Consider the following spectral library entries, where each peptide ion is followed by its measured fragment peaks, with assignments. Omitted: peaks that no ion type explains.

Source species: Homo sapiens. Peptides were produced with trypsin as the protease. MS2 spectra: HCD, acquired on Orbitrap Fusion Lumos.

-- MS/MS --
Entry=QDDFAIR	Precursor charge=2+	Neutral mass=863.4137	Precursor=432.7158
#m/z	rel_int	assignment
175.119	1000	y(1)
506.311	533	y(4)
120.081	517	F immonium
621.335	193	y(5)
288.203	192	y(2)
158.092	166	y(1)-NH3
244.092	157	b(2)
216.096	153	a(2)
359.240	135	y(3)
271.176	78	y(2)-NH3
112.087	66	R-NH3 immonium
342.214	65	y(3)-NH3
How sure: confident

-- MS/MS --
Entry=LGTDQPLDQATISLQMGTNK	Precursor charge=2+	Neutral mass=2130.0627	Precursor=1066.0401
#m/z	rel_int	assignment
878.439	1000	y(8)
1616.824	935	y(15)
550.265	587	y(5)
1092.571	571	y(10)
1163.618	537	y(11)
419.224	490	y(4)
1406.709	464	y(13)
515.248	404	b(5)
991.522	393	y(9)
678.325	378	y(6)
387.187	325	b(4)
808.925	314	y(15)^2
791.411	306	y(7)
244.093	295	int. DQ
1291.665	285	y(12)
402.161	219	int. GTDQ
369.176	216	b(4)-H2O
661.297	216	y(6)-NH3
454.227	203	int. DQPL
1274.635	176	y(12)-NH3
261.155	172	y(2)
864.437	167	y(16)-NH3^2
497.237	152	b(5)-H2O
498.222	142	b(5)-NH3
129.102	141	y(1)-H2O
326.170	141	int. PLD
217.082	137	int. TD
183.149	136	int. PL-CO
863.934	133	y(16)-H2O^2
1599.793	126	y(15)-NH3
1519.769	123	y(14)
345.137	120	int. TDQ
525.266	118	int. PLDQA
968.460	110	b(9)
487.250	110	a(5)
612.299	108	b(6)
1039.498	107	b(10)
272.162	107	b(3)
211.144	107	int. PL
840.407	102	b(8)
362.201	101	y(3)
171.113	97	b(2)
725.384	93	b(7)
199.070	90	int. TD-H2O
861.410	89	y(8)-NH3
707.375	89	b(7)-H2O
799.913	84	y(15)-H2O^2
1122.556	83	b(11)-H2O
183.112	82	int. IS-H2O
147.112	80	y(1)
357.177	78	int. LDQ
660.308	76	y(6)-H2O
201.123	73	int. IS
950.457	72	b(9)-H2O
822.407	72	b(8)-H2O
951.444	70	b(9)-NH3
860.425	68	y(8)-H2O
How sure: confident

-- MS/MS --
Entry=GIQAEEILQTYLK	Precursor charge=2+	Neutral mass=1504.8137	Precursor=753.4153
#m/z	rel_int	assignment
143.118	1000	a(2)
147.113	601	y(1)
136.076	598	Y immonium
129.102	502	y(1)-H2O
299.172	478	b(3)
765.453	461	y(6)
171.113	368	b(2)
1207.656	354	y(10)
524.311	331	y(4)
130.086	320	y(1)-NH3
1007.582	304	y(8)
1136.621	299	y(9)
878.546	274	y(7)
652.374	235	y(5)
659.358	228	y(11)-H2O^2
423.259	175	y(3)
723.379	168	b(7)-H2O
260.196	161	y(2)
635.342	137	y(5)-NH3
370.210	122	b(4)
How sure: confident